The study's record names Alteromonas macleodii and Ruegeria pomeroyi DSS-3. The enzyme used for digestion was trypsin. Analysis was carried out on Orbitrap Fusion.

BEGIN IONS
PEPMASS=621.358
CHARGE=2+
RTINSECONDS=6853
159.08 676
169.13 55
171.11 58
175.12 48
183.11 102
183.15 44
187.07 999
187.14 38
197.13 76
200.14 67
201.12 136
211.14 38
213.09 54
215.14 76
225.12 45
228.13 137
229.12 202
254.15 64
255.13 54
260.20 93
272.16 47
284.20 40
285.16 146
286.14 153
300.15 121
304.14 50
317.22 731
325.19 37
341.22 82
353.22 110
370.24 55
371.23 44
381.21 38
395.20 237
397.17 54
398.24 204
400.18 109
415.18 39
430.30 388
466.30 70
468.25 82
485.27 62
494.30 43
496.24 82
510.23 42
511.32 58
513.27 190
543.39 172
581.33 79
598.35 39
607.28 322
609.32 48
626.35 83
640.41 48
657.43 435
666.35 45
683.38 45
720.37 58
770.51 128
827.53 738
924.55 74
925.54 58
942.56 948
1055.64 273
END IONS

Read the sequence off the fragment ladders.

The precursor ion at m/z 621.358 carries charge 2+, so its neutral mass is 1240.701 Da.

y ions read from the C-terminal end; the starting point is water plus a proton (19.018):
y2 260.20: +241.18 = a gap, perhaps K + L/I
y3 317.22: +57.02 = G
y4 430.30: +113.08 = L/I
y5 543.39: +113.09 = L/I
y6 657.43: +114.04 = N
y7 770.51: +113.08 = L/I
y8 827.53: +57.02 = G
y9 942.56: +115.03 = D
y10 1055.64: +113.08 = L/I
Step from the last y ion to MH+: 186.07 = a gap, perhaps W, or A + D, or E + G

The b-ion series, read from the N-terminus, with a start of 1.007 (one proton):
b 187.07: +186.06 = a gap, perhaps W, or A + D, or E + G
b 300.15: +113.08 = L/I
b 415.18: +115.03 = D

These steps get as far as [186.06 Da]LDGLNLLG[241.18 Da], leaving the gaps open. Read L as L or I.

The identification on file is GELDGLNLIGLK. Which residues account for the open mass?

- GE: calculated 186.064, observed 186.06
- LK: calculated 241.179, observed 241.18
The whole peptide comes to 1240.703 Da, against 1240.701 measured.

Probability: 0.99
Marked peaks:
260.20 → y2
317.22 → y3
430.30 → y4
543.39 → y5
657.43 → y6
770.51 → y7
827.53 → y8
942.56 → y9
1055.64 → y10
187.07 → b2
300.15 → b3
415.18 → b4
640.41 → y6-NH3
924.55 → y9-H2O
925.54 → y9-NH3
397.17 → b4-H2O
159.08 → a2
272.16 → a3
171.11 → int GL
200.14 → int LN-CO
201.12 → int LD-CO
228.13 → int LN
229.12 → int LD
284.20 → int LIG
285.16 → int GLN
286.14 → int LDG
341.22 → int LNL
398.24 → int GLNL
400.18 → int DGLN
Further peaks fit a co-eluting peptide: ITTEDPLNNFIPDYGR/3 at m/z 622.31, with y1 175.12, b2 215.14, y3 395.20, y4 510.23, y5 607.28, y6 720.37